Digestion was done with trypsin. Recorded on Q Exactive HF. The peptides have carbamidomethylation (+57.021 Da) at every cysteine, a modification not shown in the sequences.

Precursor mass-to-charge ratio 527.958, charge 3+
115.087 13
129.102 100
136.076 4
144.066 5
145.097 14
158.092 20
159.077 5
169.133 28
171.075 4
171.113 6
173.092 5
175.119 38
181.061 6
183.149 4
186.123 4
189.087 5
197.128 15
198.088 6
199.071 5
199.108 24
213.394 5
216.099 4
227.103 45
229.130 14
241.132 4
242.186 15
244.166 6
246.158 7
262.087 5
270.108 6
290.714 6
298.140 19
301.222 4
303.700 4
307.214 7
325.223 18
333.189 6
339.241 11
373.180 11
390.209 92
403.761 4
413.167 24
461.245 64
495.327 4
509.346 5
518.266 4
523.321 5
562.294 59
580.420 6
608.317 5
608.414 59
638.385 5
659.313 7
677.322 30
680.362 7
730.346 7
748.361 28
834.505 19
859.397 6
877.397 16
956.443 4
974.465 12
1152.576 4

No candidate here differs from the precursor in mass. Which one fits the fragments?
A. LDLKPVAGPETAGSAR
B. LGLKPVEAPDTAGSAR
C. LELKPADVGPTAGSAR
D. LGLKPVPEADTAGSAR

D

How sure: 99%
Ion assignments:
y1	175.119
y2	246.158
y3	333.189
y4	390.209
y5	461.245
y6	562.294
y7	677.322
y8	748.361
y9	877.397
y10	974.465
b2	171.113
b5	509.346
b6	608.414
b8	834.505
y1-NH3	158.092
y2-NH3	229.130
y4-NH3	373.180
y7-H2O	659.313
y8-H2O	730.346
y9-H2O	859.397
y10-H2O	956.443
y12-H2O	1152.576
a6	580.420
TA-CO internal	145.097
SA internal	159.077
PV-CO internal	169.133
TA internal	173.092
PV internal	197.128
AGS-H2O internal	198.088
PE-CO internal	199.108
AGS internal	216.099
PE internal	227.103
LK internal	242.186
PEA internal	298.140
KPV internal	325.223
LKP internal	339.241
PEAD internal	413.167